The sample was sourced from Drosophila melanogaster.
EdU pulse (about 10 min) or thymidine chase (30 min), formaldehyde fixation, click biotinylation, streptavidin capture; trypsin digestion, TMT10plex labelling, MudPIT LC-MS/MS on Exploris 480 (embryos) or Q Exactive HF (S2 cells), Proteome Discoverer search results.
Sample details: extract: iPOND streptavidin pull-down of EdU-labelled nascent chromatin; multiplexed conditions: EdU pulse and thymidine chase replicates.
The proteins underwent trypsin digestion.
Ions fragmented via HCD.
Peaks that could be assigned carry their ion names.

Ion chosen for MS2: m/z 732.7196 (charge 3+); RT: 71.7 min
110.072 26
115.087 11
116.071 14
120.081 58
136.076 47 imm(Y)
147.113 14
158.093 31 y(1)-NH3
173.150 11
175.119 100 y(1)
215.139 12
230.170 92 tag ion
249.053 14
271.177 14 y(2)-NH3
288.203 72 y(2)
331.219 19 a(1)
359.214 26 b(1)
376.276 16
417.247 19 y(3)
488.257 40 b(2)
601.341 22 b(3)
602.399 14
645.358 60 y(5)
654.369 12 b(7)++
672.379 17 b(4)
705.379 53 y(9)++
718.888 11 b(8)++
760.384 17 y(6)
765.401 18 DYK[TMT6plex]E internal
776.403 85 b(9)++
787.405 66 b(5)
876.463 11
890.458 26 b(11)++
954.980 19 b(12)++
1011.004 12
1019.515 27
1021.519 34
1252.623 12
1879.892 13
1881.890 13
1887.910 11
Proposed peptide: [TMT6plex]-EELADYK[TMT6plex]EDVEELR, near certain
Mods: a TMT 6/10/11-plex tag on the N-terminus and a TMT 6/10/11-plex tag on K7; Elemental formula: C90[13C]8H156N20[15N]2O34; Theoretical neutral mass: 2195.1363 Da; Error: +0.3 ppm; Bond coverage: 11 of 13; Source protein: Mitochondrial proton/calcium exchanger protein (Letm1, P91927); Position in protein: 590-603; Organism: Drosophila melanogaster